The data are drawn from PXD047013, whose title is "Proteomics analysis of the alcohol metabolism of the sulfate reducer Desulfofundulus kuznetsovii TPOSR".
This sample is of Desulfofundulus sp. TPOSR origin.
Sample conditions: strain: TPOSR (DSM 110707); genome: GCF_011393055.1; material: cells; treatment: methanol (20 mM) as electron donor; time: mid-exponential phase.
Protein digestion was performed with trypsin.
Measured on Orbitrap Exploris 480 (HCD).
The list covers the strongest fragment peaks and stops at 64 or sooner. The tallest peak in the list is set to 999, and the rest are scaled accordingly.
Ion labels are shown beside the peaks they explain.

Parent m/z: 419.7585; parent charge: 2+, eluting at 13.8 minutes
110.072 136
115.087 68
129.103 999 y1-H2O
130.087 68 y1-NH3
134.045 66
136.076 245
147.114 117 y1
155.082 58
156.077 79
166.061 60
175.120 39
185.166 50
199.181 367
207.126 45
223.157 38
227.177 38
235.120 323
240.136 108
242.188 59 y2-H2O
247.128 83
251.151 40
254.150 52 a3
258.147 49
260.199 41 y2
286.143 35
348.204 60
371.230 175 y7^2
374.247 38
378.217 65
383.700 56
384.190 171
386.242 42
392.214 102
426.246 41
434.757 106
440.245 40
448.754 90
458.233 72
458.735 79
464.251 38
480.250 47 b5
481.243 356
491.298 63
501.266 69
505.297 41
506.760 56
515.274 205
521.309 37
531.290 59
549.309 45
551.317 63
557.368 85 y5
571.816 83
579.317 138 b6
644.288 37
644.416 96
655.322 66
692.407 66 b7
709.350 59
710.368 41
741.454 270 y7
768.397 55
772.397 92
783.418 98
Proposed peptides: {"PPSPTVIK": 0.98}
PTMs: none; Chemical formula: C39H67N9O11; Calculated monoisotopic mass: 837.4960 Da; Precursor error: +7.7 ppm; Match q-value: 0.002; From protein: Fatty-acyl-CoA synthase (SAMN02745219_02795, A0A1M6K6N0)